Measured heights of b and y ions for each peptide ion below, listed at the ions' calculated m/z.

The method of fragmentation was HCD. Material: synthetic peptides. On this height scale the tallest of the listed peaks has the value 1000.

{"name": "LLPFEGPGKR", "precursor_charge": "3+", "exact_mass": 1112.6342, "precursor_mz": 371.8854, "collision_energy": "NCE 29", "mz": [175.119, 227.175, 229.148, 257.658, 303.214, 322.180, 360.235, 395.714, 444.240, 457.288, 514.310, 643.352, 790.421], "intensity": [280, 160, 70, 120, 40, 70, 100, 370, 550, 190, 850, 1000, 850], "ion": ["y1", "b2", "y4++", "y5++", "y2", "y6++", "y3", "y7++", "y8++", "y4", "y5", "y6", "y7"]}

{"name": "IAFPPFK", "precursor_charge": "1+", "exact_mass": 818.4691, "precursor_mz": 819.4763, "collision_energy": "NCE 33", "mz": [147.113, 185.128, 294.181, 332.197, 391.234, 429.250, 488.287, 526.302, 635.355, 673.371, 706.392], "intensity": [20, 40, 30, 50, 140, 30, 1000, 10, 100, 20, 20], "ion": ["y1", "b2", "y2", "b3", "y3", "b4", "y4", "b5", "y5", "b6", "y6"]}

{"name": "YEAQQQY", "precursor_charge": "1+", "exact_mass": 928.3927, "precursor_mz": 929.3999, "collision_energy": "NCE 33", "mz": [182.081, 293.113, 310.140, 364.150, 438.198, 492.209, 620.267, 637.294, 748.326], "intensity": [200, 1000, 110, 360, 100, 260, 240, 60, 50], "ion": ["y1", "b2", "y2", "b3", "y3", "b4", "b5", "y5", "b6"]}

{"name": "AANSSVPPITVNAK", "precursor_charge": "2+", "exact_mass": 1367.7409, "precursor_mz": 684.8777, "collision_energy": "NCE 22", "mz": [257.124, 332.193, 344.156, 420.253, 431.188, 530.257, 532.309, 742.446, 839.499, 938.567, 1025.599, 1112.631], "intensity": [20, 20, 40, 20, 50, 140, 20, 20, 1000, 100, 60, 30], "ion": ["b3", "y3", "b4", "y8++", "b5", "b6", "y5", "y7", "y8", "y9", "y10", "y11"]}

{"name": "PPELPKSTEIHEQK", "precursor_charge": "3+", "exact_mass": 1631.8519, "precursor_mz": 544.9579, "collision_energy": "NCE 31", "mz": [147.113, 195.113, 275.171, 375.213, 404.214, 437.239, 442.727, 486.243, 534.292, 541.273, 598.817, 615.330, 654.357, 655.359, 662.387, 679.851, 719.880, 743.880, 768.407, 783.400, 884.447, 971.479, 1196.627], "intensity": [550, 60, 180, 50, 210, 490, 80, 90, 80, 460, 450, 260, 220, 310, 180, 360, 80, 190, 1000, 200, 260, 340, 200], "ion": ["y1", "b2", "y2", "b7++", "y3", "b4", "y7++", "y8++", "b5", "y4", "y10++", "b11++", "y5", "y11++", "b6", "b12++", "y12++", "b13++", "y13++", "y6", "y7", "y8", "y10"]}

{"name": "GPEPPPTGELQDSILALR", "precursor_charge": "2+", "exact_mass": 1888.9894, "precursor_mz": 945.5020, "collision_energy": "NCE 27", "mz": [155.081, 284.124, 381.177, 478.230, 672.440, 706.891, 755.417, 803.944, 915.526, 1028.610, 1214.674, 1412.774, 1509.827, 1606.880], "intensity": [20, 20, 20, 20, 30, 40, 170, 1000, 10, 10, 20, 40, 60, 20], "ion": ["b2", "b3", "b4", "b5", "y6", "y13++", "y14++", "y15++", "y8", "y9", "y11", "y13", "y14", "y15"]}

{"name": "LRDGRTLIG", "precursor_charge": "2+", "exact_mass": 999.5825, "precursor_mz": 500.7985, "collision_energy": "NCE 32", "mz": [189.123, 270.192, 299.675, 350.198, 385.219, 406.741, 444.257, 463.283, 616.378, 731.405], "intensity": [329, 233, 233, 205, 329, 466, 178, 411, 479, 1000], "ion": ["y2", "b2", "b5++", "b6++", "b3", "b7++", "y8++", "b8++", "y6", "y7"]}

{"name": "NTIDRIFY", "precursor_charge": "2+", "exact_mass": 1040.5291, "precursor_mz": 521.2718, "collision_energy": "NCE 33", "mz": [182.081, 216.098, 329.150, 598.335, 600.310, 713.362, 826.446, 860.462, 927.493], "intensity": [220, 150, 130, 140, 150, 720, 1000, 110, 130], "ion": ["y1", "b2", "y2", "y4", "b5", "y5", "y6", "b7", "y7"]}